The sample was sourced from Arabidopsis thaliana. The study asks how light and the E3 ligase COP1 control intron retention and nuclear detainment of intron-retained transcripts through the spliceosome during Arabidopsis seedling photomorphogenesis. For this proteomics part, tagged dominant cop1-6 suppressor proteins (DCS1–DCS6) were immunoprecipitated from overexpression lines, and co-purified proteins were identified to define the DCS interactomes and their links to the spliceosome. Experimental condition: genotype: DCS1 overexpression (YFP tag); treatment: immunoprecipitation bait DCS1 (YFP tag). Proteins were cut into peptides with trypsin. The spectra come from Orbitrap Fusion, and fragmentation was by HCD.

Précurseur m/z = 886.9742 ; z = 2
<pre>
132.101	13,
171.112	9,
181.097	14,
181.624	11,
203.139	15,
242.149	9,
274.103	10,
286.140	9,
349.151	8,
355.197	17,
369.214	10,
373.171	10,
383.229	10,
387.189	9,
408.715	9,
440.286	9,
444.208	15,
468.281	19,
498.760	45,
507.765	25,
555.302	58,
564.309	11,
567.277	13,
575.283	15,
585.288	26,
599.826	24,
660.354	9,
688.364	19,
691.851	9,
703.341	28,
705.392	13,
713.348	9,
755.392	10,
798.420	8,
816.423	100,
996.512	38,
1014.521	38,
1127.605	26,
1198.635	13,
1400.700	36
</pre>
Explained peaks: 132.101: y1 +L; 203.139: y2 +A; 369.214: b4; 468.281: b5 +V; 688.364: b7 +GY; 816.423: b8 +Q; 1014.521: b10 +PT; 1127.605: b11 +L; 1198.635: b12 +A; 1400.700: b14 +SD; 242.149: y3-H2O; 996.512: b10-H2O; 440.286: a5; 171.112: int. AV; 274.103: int. ASD; 286.140: int. DLG; 349.151: int. GYQ; 355.197: int. PSAV; 373.171: int. SDLG; 383.229: int. PTLA; 387.189: int. LASD; 575.283: int. PSAVGY; 585.288: int. PTLASD
Top candidate: IPSAVGYQPTLASDLGAL (highly likely)
Mods: none
Formula: C80H129N19O26
Precursor error: -1.0 ppm
Intensity explained: 60%
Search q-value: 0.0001
Specificity: one end was not made by the enzyme
Order not shown by the fragments: I1-A4, G6-Y7, P9-T10, S13-D14, L15-G16